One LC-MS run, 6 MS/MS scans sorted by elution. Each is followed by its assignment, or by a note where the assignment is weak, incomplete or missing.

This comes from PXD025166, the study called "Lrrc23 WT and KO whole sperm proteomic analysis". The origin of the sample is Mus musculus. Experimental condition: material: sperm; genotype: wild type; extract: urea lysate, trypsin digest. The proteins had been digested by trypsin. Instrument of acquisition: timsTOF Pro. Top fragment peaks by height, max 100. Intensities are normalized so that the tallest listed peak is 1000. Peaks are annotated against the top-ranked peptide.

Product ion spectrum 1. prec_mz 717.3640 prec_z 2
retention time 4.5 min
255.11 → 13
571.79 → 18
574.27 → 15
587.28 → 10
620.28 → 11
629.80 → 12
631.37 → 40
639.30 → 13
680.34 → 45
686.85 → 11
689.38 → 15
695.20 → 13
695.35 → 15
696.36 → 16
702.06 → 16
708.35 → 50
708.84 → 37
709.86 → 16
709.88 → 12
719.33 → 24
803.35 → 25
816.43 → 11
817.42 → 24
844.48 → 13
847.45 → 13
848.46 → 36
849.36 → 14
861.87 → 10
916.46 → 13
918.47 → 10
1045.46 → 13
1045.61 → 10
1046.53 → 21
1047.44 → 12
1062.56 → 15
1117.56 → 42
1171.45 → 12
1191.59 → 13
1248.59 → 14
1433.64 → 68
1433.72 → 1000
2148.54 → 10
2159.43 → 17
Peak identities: 631.37: y5, 847.45: y7 +TD, 1062.56: y9 +SQ, 1191.59: y10 +E, 1248.59: y11 +G, 587.28: b5, 803.35: b7 +TD, 1045.46: b9 +IE, 708.35: parent-H2O²⁺, 1433.72: parent
Proposed sequence: (+57.02)-KGESQTDIEITR
Certainty: very weak, 20%
Alternative assignments: K(+57.02)GESQTDIEITR (very weak, 15%); another sequence or form (moderate, 65%)
The doubt is over which residue is modified.

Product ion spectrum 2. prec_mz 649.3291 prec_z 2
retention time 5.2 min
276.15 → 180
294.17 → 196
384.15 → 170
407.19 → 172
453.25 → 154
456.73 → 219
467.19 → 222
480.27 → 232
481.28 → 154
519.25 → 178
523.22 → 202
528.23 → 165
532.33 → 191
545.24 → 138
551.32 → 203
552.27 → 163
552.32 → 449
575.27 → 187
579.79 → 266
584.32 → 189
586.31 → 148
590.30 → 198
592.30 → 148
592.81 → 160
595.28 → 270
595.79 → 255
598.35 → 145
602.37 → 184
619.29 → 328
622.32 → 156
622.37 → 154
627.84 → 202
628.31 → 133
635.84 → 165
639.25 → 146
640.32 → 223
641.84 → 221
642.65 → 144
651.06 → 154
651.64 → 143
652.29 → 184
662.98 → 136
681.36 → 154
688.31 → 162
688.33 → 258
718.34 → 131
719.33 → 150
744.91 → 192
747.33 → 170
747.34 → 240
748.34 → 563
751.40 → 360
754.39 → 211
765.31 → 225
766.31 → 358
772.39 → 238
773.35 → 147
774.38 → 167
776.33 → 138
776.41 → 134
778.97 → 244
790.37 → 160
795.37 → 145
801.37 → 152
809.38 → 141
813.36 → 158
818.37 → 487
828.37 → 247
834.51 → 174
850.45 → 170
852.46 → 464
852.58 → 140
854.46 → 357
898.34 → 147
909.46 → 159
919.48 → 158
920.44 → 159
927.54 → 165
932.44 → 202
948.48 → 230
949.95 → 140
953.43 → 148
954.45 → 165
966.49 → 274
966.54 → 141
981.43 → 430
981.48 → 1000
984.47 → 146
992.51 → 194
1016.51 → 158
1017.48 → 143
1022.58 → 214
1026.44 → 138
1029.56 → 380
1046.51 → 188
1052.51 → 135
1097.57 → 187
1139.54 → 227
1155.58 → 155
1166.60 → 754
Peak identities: 551.32: y5, 751.40: y7 +AE, 981.48: y9 +ET, 1166.60: y10 +K(+57.02), 747.33: b6, 818.37: b7 +A, 981.43: b8 +Y, 790.37: a7, 953.43: a8, 640.32: parent-H2O²⁺
Proposed sequence: MK(+57.02)ETAEAYLGK
Certainty: weak, 50%
Alternative assignments: M(+57.02)KETAEAYLGK (very weak, 15%); (+57.02)-MKETAEAYLGK (very weak, 5%); another sequence or form (very weak, 30%)
The doubt is over which residue is modified.

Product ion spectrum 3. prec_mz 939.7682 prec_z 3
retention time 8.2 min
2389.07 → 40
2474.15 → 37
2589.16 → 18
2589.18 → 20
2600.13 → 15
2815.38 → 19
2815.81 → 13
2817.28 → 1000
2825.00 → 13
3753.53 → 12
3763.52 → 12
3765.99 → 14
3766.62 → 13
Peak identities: none made
Proposed sequence: none found

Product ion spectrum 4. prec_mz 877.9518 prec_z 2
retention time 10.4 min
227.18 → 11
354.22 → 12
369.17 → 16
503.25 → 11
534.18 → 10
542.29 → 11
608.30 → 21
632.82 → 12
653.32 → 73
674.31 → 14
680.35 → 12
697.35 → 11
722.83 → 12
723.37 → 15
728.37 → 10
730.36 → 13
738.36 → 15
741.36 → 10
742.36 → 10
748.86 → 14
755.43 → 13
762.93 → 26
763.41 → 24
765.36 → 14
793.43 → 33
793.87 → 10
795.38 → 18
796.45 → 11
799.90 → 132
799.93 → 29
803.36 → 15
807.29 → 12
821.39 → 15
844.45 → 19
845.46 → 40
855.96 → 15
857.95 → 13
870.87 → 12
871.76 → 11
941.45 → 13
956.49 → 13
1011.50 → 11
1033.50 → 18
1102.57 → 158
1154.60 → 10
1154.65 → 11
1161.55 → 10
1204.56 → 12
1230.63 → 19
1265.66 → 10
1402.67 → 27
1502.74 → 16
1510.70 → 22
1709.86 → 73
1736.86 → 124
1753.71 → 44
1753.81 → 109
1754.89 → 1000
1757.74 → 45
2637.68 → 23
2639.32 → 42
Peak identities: 680.35: y5, 793.43: y6 +I, 1102.57: y9 +PPD, 1230.63: y10 +Q, 1402.67: y12 +GD, 799.90: y14²⁺ +PV, 653.32: b6, 1204.56: b11, 742.36: y13-H2O²⁺, 1754.89: parent
Proposed sequence: (+57.02)-VPVGDQPPDIEYQIK
Certainty: moderate, 75%
Alternative assignments: another sequence or form (very weak, 25%)

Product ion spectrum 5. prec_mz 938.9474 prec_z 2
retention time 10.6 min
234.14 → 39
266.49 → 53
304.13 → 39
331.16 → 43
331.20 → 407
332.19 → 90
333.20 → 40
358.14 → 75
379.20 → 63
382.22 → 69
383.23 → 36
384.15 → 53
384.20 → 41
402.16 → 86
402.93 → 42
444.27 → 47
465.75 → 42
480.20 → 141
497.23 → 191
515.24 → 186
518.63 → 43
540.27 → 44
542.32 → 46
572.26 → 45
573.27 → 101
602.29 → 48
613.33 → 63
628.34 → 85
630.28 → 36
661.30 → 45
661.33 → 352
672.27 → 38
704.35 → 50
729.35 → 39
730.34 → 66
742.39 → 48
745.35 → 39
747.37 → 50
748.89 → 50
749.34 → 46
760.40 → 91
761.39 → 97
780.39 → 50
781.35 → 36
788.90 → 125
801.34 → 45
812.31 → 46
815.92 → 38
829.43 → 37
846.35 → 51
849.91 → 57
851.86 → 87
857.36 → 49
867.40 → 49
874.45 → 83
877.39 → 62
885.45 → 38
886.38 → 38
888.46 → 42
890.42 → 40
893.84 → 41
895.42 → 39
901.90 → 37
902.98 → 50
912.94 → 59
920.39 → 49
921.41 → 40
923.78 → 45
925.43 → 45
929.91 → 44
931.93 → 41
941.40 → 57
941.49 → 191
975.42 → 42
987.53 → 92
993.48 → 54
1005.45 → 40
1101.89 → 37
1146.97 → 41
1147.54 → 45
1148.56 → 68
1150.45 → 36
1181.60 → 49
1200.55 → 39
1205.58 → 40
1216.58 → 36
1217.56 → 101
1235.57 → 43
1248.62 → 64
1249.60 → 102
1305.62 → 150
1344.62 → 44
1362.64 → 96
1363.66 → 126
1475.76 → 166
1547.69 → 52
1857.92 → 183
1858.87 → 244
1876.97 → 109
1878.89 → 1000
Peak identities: 234.14: y2 +SK, 331.20: y3 +P, 661.33: y6 +GC(+57.02)I, 760.40: y7 +V, 874.45: y8 +N, 987.53: y9 +L, 1147.54: y10 +C(+57.02), 1248.62: y11 +T, 1305.62: y12 +G, 1362.64: y13 +G, 1475.76: y14 +L, 788.90: y15²⁺ +T, 402.16: b3 +(+57.02)-NET, 515.24: b4 +L, 572.26: b5 +G, 730.34: b7 +GT, 1216.58: b11, 742.39: y7-H2O, 1344.62: y13-H2O, 780.39: y15-NH3²⁺, 384.15: b3-H2O, 497.23: b4-H2O, 1363.66: y13 13C
Proposed sequence: (+57.02)-NETLGGTC(+57.02)LNVGC(+57.02)IPSK
Certainty: moderate, 70%
Alternative assignments: another sequence or form (very weak, 30%)

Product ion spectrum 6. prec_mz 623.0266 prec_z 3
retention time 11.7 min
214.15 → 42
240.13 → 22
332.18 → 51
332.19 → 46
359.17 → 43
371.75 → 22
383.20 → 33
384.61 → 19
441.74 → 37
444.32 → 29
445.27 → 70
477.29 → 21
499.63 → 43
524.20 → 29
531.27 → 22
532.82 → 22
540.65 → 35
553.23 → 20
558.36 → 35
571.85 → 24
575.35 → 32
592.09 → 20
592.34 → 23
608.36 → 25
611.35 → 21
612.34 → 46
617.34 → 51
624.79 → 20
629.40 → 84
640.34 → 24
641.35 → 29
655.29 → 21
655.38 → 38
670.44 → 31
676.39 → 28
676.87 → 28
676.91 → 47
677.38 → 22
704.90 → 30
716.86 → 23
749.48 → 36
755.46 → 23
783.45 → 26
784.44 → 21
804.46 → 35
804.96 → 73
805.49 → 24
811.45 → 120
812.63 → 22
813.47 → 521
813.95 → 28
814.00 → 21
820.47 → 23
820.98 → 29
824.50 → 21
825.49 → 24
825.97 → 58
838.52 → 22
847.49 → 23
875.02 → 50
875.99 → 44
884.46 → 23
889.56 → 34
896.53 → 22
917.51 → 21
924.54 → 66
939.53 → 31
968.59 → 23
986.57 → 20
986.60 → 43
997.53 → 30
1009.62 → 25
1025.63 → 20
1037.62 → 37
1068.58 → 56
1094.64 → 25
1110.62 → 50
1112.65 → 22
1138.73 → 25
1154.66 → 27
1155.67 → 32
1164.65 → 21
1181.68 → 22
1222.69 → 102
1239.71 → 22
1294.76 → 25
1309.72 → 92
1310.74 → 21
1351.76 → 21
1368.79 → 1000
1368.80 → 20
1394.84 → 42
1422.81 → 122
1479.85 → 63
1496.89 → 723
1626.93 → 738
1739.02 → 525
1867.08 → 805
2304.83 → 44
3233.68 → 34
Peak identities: 332.19: y4, 445.27: y5 +L, 558.36: y6 +I, 629.40: y7 +A, 371.75: y8²⁺ +L, 889.56: y9 +F, 986.60: y10 +P, 571.85: y11²⁺ +R, 1368.80: y13 +PE, 1496.89: y14 +K, 813.47: y15²⁺ +E, 1739.02: y16 +L, 1309.72: b11, 655.38: b11²⁺, 1422.81: b12 +I, 825.49: b15²⁺ +LGG, 1351.76: y13-NH3, 676.39: y13-NH3²⁺, 1479.85: y14-NH3, 804.46: y15-H2O²⁺, 804.96: y15-NH3²⁺, 214.15: a2, 617.34: parent-NH3³⁺, 1867.08: parent
Proposed sequence: (+57.02)-ALEKPERPFLAILGGAK
Certainty: moderate, 80%
Alternative assignments: another sequence or form (very weak, 20%)